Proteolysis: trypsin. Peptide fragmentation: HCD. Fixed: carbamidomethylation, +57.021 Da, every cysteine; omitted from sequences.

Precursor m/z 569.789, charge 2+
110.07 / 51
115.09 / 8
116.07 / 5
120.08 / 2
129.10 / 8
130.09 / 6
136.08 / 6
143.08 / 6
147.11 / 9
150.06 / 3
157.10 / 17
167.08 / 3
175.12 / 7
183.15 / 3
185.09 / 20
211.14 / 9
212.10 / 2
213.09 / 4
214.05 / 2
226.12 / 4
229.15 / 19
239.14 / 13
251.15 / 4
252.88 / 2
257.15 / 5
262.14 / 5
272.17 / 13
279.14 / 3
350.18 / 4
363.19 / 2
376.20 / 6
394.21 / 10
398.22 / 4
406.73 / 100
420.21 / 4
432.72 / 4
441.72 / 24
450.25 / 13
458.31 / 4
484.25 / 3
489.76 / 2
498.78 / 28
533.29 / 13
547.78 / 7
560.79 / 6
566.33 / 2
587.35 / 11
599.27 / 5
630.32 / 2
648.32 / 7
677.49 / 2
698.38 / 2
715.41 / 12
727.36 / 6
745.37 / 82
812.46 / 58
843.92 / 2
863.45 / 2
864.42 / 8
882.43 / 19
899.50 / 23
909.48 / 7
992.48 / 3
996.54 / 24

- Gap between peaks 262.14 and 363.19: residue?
  For a gap of 101.05, the match is threonine (T), with residue mass 101.05.

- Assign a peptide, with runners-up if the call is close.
  [+42.0106]-TLHPDLGTDK
Estimated confidence: confident

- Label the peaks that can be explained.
  110.07 [immonium H]; 116.07 [a1]; 129.10 [y1-H2O]; 130.09 [y1-NH3]; 147.11 [y1]; 185.09 [PD-CO internal]; 213.09 [PD internal]; 229.15 [a2]; 239.14 [b2-H2O]; 251.15 [LH internal]; 257.15 [b2]; 262.14 [y2]; 363.19 [y3]; 376.20 [b3-H2O]; 394.21 [b3]; 420.21 [y4]; 432.72 [y8-H2O(2+)]; 441.72 [y8(2+)]; 533.29 [y5]; 560.79 [precursor-H2O(2+)]; 599.27 [PDLGTD internal]; 648.32 [y6]; 727.36 [y7-H2O]; 745.37 [y7]; 864.42 [y8-H2O]; 882.43 [y8]; 992.48 [b9]

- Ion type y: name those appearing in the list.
  y1, y2, y3, y4, y5, y6, y7 and y8.

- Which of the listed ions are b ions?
  b2, b3 and b9.